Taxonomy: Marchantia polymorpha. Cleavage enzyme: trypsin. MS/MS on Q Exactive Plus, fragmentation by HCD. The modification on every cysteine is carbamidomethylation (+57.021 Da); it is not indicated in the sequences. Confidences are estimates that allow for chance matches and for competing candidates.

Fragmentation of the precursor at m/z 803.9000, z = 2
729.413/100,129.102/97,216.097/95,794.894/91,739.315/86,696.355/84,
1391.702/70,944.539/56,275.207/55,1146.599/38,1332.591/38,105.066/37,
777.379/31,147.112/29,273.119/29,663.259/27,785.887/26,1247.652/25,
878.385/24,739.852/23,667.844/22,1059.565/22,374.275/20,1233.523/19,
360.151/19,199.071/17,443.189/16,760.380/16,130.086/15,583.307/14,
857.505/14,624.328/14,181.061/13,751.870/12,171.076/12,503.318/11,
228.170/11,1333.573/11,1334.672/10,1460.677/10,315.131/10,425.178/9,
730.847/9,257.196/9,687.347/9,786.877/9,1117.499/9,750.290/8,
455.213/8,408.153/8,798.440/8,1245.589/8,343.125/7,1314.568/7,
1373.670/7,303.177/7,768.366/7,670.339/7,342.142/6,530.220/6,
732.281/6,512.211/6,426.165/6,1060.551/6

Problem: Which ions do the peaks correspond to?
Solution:
147.112: y1
275.207: y2
374.275: y3
503.318: y4
729.413: y6
857.505: y7
944.539: y8
1059.565: y9
1146.599: y10
1247.652: y11
624.328: y11++
1334.672: y12
667.844: y12++
1391.702: y13
696.355: y13++
760.380: y14++
216.097: b2
273.119: b3
360.151: b4
663.259: b7
750.290: b8
878.385: b9
1233.523: b12
1332.591: b13
1460.677: b14
730.847: b14++
129.102: y1-H2O
130.086: y1-NH3
257.196: y2-H2O
687.347: y13-H2O++
751.870: y14-NH3++
199.071: b2-NH3
342.142: b4-H2O
343.125: b4-NH3
443.189: b5-H2O
530.220: b6-H2O
732.281: b8-H2O
1314.568: b13-H2O
794.894: p-H2O++
228.170: internal VK
455.213: internal PEEV
583.307: internal PEEVK

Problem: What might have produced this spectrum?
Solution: SQGSTSDSKPEEVKK
How sure: 99%
Competing matches: none

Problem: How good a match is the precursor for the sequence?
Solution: The m/z calculates to 803.8996, so the error is +0.5 ppm.

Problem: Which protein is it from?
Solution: Translation machinery-associated protein 22 (AXG93_2369s1040, A0A176W702), residues 78 to 92 (other genes whose proteins hold it: 1).

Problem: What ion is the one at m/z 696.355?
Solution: m/z 696.355 is assigned as y13++, that is, the last 13 residues (GSTSDSKPEEVKK), charge 2+.

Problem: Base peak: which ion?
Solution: m/z 729.413: y6, the last 6 residues (PEEVKK), charge 1+.